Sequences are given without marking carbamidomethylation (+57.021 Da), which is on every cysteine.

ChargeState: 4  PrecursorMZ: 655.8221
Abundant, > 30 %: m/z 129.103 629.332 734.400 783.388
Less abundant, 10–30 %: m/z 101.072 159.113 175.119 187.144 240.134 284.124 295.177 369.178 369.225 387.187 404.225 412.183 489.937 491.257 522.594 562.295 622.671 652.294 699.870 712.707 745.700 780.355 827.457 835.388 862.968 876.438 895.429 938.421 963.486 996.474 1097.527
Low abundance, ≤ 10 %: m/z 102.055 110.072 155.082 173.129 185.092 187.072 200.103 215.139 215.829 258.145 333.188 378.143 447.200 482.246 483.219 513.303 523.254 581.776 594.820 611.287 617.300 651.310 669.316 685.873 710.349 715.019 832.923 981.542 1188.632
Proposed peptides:
1. EKEPGEQASVPLS(ph)PKKGSEASAASR (confidence 99%)
Formula: C106H179N32O43P | Calculated mass: 2619.2541 Da | Error: +2.0 ppm | Explained intensity: 65% | Backbone bonds with an ion: 13 of 24 | Taxon: Homo sapiens
Interpreted peaks: 175.119 y1, 333.188 y3, 404.225 y4, 491.257 y5, 562.295 y6, 835.388 y9, 963.486 y10, 482.246 y10^2, 1188.632 y12, 594.820 y12^2, 783.388 y15^2, 522.594 y15^3, 832.923 y16^2, 876.438 y17^2, 258.145 b2, 387.187 b3, 629.332 y13-H3PO4^2, 669.316 y13-H2O^2, 685.873 y14-H3PO4^2, 734.400 y15-H3PO4^2, 827.457 y17-H3PO4^2, 862.968 y18-H3PO4^2, 240.134 b2-H2O, 369.178 b3-H2O, 185.092 b3-H2O^2, 523.254 b5-H2O, 652.294 b6-H2O, 780.355 b7-H2O, 938.421 b9-H2O, 102.055 a1, 155.082 internal PG, 187.072 internal GE, 200.103 internal QA, 284.124 internal EPG, 378.143 internal PLS(ph), 412.183 internal PGEQ, 483.219 internal PGEQA, 101.072 Q immonium

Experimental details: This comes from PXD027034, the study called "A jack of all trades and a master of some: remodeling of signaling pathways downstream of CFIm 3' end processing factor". Sampled organism(s): Homo sapiens. The sample: material: cultured cells (cell line). MS used: Q Exactive HF.